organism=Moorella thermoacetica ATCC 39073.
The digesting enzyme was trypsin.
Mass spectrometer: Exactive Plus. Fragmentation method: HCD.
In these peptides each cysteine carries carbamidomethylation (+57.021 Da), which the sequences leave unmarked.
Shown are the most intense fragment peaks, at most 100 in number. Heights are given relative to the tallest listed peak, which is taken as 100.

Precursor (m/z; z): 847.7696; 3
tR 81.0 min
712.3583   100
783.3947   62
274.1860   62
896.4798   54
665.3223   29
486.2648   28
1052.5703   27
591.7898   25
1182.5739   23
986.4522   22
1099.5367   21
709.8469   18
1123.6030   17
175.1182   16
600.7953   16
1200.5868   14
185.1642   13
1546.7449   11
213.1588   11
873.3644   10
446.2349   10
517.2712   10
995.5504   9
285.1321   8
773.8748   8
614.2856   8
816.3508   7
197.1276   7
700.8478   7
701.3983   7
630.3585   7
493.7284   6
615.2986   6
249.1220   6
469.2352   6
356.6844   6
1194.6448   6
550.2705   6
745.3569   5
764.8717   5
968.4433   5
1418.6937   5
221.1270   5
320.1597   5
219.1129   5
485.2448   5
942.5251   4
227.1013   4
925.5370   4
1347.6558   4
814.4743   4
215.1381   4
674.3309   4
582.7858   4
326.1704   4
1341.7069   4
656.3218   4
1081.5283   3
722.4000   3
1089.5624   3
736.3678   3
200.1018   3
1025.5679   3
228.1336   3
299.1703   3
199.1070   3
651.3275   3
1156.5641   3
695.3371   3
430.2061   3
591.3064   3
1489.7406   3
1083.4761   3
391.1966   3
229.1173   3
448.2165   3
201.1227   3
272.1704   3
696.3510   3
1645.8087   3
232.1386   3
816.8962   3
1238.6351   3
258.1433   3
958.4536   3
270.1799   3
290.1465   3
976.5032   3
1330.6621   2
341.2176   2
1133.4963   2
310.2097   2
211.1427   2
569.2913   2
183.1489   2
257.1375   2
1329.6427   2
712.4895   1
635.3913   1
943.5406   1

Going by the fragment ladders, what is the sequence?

Precursor (3+) at m/z 847.7696: neutral mass 2540.287 Da.

y ladder from the C-terminus, baseline water + proton = 19.018:
y1 175.1182: +156.1004 = R
y2 274.1860: +99.0678 = V
y4 486.2648: +212.0788 = a gap that could be D + P
y5 615.2986: +129.0338 = E
y6 712.3583: +97.0597 = P
y7 783.3947: +71.0364 = A
y8 896.4798: +113.0851 = L/I
y9 995.5504: +99.0706 = V
y10 1052.5703: +57.0199 = G
y11 1123.6030: +71.0327 = A
y12 1194.6448: +71.0418 = A
y13 1341.7069: +147.0621 = F
The gap from the last y ion to the whole peptide (MH+) is 1199.59, which corresponds to residues left unassigned

b series from the N-terminal end, starting value H+ (1.007):
b2 285.1321: +284.1248 = a gap that could be F + H
b4 485.2448: +200.1127 = a gap that could be L/I + S, or T + V
b5 614.2856: +129.0408 = E
b7 816.3508: +202.0652 = a gap that could be A + M, or D + S
b8 873.3644: +57.0136 = G
b9 986.4522: +113.0878 = L/I
b10 1099.5367: +113.0845 = L/I
b11 1200.5868: +101.0501 = T
b12 1347.6558: +147.0690 = F
b13 1418.6937: +71.0379 = A
b14 1489.7406: +71.0469 = A
b15 1546.7449: +57.0043 = G
b16 1645.8087: +99.0638 = V

These steps get as far as [284.1248 Da][200.1127 Da]E[202.0652 Da]GLLTFAAGVLAPE[212.0788 Da]VR, leaving the gaps open. Leu and Ile weigh the same, so both are written L.

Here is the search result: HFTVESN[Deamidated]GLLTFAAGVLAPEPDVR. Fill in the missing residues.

284.1248: HF, 284.127 by calculation
200.1127: TV, 200.116 by calculation
202.0652: SN[Deamidated], 202.059 by calculation
212.0788: PD, 212.080 by calculation
Whole peptide: calculated 2540.291 Da, measured 2540.287.

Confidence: almost certain, 98%
Fragment ions: 175.12: y1; 185.16: internal-VL-CO; 197.13: internal-LT-H2O; 199.11: internal-PE-CO; 200.10: internal-AAG; 201.12: internal-TV; 213.16: internal-VL; 215.14: internal-LT; 219.11: internal-FA; 221.13: internal-FT-CO; 227.10: internal-PE; 228.13: internal-AGV; 229.12: internal-VE; 249.12: internal-FT; 257.14: a2; 270.18: internal-GVL; 274.19: y2; 285.13: b2; 290.15: internal-FAA; 299.17: internal-AAGV; 320.16: internal-TFA; 341.22: internal-AGVL; 356.68: y6++; 391.20: internal-TFAA; 469.24: y4-NH3; 485.24: b4; 486.26: y4; 493.73: b9++; 550.27: b10++; 591.79: b11-H2O++; 600.80: b11++; 614.29: b5; 615.30: y5; 665.32: b12-H2O++; 674.33: b12++; 695.34: y6-NH3; 700.85: b13-H2O++; 709.85: b13++; 712.36: y6; 736.37: b14-H2O++; 745.36: b14++; 764.87: b15-H2O++; 773.87: b15++; 783.39: y7; 816.35: b7; 873.36: b8; 896.48: y8; 958.45: a9; 968.44: b9-H2O; 986.45: b9; 995.55: y9; 1052.57: y10; 1081.53: b10-H2O; 1099.54: b10; 1123.60: y11; 1182.57: b11-H2O; 1194.64: y12; 1200.59: b11; 1329.64: b12-H2O; 1341.71: y13; 1347.66: b12; 1418.69: b13; 1489.74: b14; 1546.74: b15; 1645.81: b16